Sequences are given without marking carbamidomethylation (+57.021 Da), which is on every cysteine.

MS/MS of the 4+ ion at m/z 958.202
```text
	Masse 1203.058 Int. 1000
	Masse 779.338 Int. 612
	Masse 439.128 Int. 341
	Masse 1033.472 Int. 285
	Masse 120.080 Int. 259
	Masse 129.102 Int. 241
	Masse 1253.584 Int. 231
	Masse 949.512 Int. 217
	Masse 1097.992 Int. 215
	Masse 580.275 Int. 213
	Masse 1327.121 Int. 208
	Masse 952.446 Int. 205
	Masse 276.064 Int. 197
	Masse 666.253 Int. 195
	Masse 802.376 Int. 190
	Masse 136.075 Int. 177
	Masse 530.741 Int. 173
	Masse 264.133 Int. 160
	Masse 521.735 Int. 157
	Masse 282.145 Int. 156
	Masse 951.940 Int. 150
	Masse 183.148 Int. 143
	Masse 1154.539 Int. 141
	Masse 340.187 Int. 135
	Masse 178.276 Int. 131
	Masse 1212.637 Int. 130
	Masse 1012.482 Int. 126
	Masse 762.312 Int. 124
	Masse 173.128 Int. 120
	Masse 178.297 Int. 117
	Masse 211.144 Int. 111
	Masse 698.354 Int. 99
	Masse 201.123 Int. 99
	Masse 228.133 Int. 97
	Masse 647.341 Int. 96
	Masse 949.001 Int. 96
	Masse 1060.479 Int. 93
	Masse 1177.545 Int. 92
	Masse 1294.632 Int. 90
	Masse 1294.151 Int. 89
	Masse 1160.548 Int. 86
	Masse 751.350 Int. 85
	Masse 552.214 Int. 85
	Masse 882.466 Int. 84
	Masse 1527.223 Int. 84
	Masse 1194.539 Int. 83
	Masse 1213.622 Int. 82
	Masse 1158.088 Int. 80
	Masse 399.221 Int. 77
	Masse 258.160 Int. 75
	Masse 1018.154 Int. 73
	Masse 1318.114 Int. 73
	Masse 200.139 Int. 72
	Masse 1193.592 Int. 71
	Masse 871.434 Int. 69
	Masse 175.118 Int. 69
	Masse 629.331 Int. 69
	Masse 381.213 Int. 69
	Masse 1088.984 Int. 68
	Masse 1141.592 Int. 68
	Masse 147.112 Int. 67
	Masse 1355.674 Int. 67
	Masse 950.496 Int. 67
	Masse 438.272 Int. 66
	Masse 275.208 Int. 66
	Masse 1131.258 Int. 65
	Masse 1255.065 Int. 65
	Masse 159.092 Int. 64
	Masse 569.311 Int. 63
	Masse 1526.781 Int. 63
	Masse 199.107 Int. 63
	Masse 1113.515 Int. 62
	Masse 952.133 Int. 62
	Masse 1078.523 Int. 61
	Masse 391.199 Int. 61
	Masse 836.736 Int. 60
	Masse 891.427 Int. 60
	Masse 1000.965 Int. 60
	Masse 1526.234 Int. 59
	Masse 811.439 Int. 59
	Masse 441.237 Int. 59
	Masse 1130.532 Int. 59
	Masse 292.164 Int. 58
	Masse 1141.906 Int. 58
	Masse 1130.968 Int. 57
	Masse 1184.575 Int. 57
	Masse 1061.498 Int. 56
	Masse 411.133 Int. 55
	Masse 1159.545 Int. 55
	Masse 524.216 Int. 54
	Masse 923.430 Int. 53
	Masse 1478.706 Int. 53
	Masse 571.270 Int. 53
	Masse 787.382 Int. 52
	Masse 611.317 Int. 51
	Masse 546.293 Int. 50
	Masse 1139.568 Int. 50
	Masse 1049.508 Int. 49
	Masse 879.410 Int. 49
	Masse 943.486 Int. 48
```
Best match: CDYINIPTTVFTPLEYGCCGLSEEKAIEMYKK
Reliability: very high, 99%
Chemical formula: C169H261N39O54S4
Monoisotopic mass: 3828.7759 Da
Backbone bonds with an ion: 21 of 31
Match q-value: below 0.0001
Protein's organism: Mus musculus
Observed mass: 3828.779 Da
Ion assignments:
* 1203.058 = y20²⁺
* 779.338 = b6
* 439.128 = b3
* 1033.472 = y17²⁺
* 120.080 = immonium F
* 129.102 = y1-H2O
* 1253.584 = y21²⁺
* 1097.992 = y18²⁺
* 1327.121 = y22²⁺
* 952.446 = y16²⁺+i
* 276.064 = b2
* 666.253 = b5
* 802.376 = y20³⁺
* 136.075 = immonium Y
* 951.940 = y16²⁺
* 183.148 = IP-CO internal
* 1154.539 = y19²⁺
* 340.187 = PLE internal
* 762.312 = b6-NH3
* 173.128 = TV-CO internal
* 211.144 = IP internal
* 698.354 = y5
* 201.123 = TV internal
* 228.133 = IN internal
* 647.341 = PTTVFT internal
* 1060.479 = b9-H2O
* 1177.545 = b10
* 552.214 = b4
* 882.466 = y7
* 1194.539 = y20-NH3²⁺
* 399.221 = PTTV internal
* 1318.114 = y22-H2O²⁺
* 200.139 = KA internal
* 1088.984 = y18-H2O²⁺
* 147.112 = y1
* 1355.674 = y11
* 438.272 = y3
* 275.208 = y2
* 569.311 = y4
* 199.107 = PT internal
* 391.199 = YIN internal
* 1526.234 = y26²⁺
* 811.439 = y6
* 292.164 = YK internal
* 411.133 = a3
* 1159.545 = b10-H2O
* 524.216 = a4
* 923.430 = y15²⁺
* 546.293 = PTTVF internal

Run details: The sample was obtained from Mus musculus. Sample details: material: chromatoid body from testis; genotype: Smg6 germ-cell conditional knockout (Ngn3-Cre); extract: DDX4 immunoprecipitation (chromatoid body isolation). Enzymatic digestion was performed using trypsin. Fragment spectra were generated by HCD and measured on LTQ Orbitrap Elite.